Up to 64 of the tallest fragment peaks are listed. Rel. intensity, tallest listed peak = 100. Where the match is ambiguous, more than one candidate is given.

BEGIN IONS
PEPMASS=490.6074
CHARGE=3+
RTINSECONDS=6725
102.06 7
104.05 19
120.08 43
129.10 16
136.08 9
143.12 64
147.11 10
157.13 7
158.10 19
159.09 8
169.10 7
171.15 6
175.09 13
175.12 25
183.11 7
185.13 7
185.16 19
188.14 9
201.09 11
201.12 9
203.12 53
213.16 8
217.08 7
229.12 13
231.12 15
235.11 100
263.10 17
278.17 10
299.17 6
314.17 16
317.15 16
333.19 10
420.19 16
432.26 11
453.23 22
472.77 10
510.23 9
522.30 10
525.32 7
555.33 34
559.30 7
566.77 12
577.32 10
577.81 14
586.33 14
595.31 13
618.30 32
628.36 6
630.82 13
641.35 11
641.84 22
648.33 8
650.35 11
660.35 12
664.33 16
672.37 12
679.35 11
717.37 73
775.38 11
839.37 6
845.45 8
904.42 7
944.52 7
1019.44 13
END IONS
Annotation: 147.11 y1 +K; 845.45 y7; 944.52 y8 +V; 472.77 y8^2; 522.30 y9^2 +V; 586.33 y10^2 +Q; 650.35 y11^2 +Q; 299.17 b2 +[Carbamidomethyl]-IQ; 129.10 y1-18; 577.32 y10-18^2; 577.81 y10-17^2; 641.35 y11-18^2; 641.84 y11-17^2; 143.12 a1; 102.06 imm(E)
Rank 1: [Carbamidomethyl]-IQQVVNELRGEK
Probability: 0.80
Measured neutral mass: 1468.800 Da

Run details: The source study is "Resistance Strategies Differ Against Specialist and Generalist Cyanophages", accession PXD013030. Conditions of this sample: organism: Synechococcus; treatment: cyanophage infection. The proteins were cleaved with trypsin. For these measurements the instrument was Q Exactive and fragmentation was done by HCD.